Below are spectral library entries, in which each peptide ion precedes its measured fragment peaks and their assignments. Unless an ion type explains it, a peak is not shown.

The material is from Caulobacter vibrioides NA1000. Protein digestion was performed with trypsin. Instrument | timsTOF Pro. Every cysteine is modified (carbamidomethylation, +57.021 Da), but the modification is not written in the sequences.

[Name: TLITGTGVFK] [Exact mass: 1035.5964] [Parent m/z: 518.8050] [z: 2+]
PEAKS
315.16=5 (internal GTGV)
328.22=5 (b3)
355.20=2 (y7++)
411.74=6 (y8++)
450.27=5 (y4)
551.32=4 (y5)
608.34=37 (y6)
626.34=6 (b7-H2O)
691.38=8 (y7-H2O)
709.39=92 (y7)
804.45=11 (y8-H2O)
822.47=100 (y8)
935.56=6 (y9)
Confidence: confident, 99%

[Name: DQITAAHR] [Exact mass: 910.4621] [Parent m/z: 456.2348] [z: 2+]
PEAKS
209.10=1 (internal AH)
227.07=3 (b2-NH3)
244.09=17 (b2)
295.15=9 (y2-NH3)
312.18=9 (y2)
340.15=2 (b3-NH3)
366.19=2 (y3-NH3)
383.21=7 (y3)
454.25=23 (y4)
537.29=3 (y5-H2O)
538.28=7 (y5-NH3)
555.30=100 (y5)
650.38=3 (y6-H2O)
651.35=6 (y6-NH3)
668.38=64 (y6)
778.43=2 (y7-H2O)
779.41=4 (y7-NH3)
Confidence: fairly confident, 90%